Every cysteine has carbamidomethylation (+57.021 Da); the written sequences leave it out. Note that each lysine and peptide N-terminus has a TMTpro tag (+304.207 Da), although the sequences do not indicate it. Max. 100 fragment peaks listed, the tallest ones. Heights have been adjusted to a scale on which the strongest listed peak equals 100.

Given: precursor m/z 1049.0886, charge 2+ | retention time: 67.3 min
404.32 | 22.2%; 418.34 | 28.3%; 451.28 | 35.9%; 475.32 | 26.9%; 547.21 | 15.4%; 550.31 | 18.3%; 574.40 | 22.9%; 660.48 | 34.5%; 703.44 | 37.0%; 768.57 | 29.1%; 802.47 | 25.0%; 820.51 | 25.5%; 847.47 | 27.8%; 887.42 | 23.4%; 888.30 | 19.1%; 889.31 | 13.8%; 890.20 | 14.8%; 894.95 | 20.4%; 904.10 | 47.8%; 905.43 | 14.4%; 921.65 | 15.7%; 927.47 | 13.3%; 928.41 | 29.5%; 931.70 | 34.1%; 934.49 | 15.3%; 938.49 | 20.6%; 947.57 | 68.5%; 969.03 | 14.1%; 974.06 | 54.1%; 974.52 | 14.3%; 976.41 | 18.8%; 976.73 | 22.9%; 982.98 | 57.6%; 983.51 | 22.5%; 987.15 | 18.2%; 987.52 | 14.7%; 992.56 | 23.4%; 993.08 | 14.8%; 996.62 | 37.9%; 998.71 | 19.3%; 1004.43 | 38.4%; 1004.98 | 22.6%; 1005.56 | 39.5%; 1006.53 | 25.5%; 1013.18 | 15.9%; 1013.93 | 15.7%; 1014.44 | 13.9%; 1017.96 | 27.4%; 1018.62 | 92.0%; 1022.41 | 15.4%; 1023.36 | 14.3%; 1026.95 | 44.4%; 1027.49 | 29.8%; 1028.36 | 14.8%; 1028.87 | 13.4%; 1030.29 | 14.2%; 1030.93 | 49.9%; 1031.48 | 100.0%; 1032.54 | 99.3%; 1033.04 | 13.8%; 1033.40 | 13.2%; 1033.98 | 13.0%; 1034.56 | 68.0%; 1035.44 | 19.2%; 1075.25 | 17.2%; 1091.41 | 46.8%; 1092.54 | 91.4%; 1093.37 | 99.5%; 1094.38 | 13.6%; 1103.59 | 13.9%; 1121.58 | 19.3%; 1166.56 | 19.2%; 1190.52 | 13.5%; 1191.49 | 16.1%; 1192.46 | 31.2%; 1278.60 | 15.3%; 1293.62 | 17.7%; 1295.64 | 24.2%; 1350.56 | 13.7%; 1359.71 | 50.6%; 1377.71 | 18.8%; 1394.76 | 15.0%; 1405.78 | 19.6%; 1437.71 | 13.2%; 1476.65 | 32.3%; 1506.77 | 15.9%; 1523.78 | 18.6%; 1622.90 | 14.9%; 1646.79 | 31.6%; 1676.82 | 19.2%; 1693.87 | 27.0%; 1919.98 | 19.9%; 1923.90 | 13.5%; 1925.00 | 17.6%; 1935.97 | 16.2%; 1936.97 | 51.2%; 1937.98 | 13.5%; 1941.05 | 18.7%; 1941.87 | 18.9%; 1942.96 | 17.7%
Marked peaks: [(1166.56, "y(9)"), (1295.64, "y(10)"), (1394.76, "y(11)"), (1523.78, "y(12)"), (1622.90, "y(13)"), (475.32, "b(2)"), (574.40, "b(3)"), (703.44, "b(4)"), (802.47, "b(5)"), (931.70, "b(6)"), (1103.59, "b(8)"), (904.10, "b(12)++"), (947.57, "b(13)++"), (982.98, "b(14)++"), (1278.60, "y(10)-NH3"), (1377.71, "y(11)-NH3"), (1506.77, "y(12)-NH3"), (404.32, "b(1) or y(4)"), (847.47, "y(14)++ or b(11)++"), (1676.82, "y(14)-NH3 or b(11)-NH3"), (1693.87, "y(14) or b(11)")]
Interpretation: VAVEVEDGKGTLSAN, probability 0.99
Formula: C78[13C]14H155N19[15N]4O31
Precursor mass error: +0.8 ppm
Intensity explained: 21%
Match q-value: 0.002
Protein match: Htaa domain-containing protein (KY5_2269c, A0A291Q726)
Location: 322-336
Taxon: Streptomyces formicae
Termini: one end was not made by the enzyme

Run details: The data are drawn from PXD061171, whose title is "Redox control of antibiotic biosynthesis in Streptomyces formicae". This sample is of Streptomyces formicae origin. Sample conditions: material: whole-cell biomass; medium: SFM agar; time: 5 days growth. The protein sample was treated with trypsin for digestion. The instrument in this experiment was Orbitrap Eclipse; ions were fragmented by CID. Expect fragment mass errors of up to 0.5 m/z.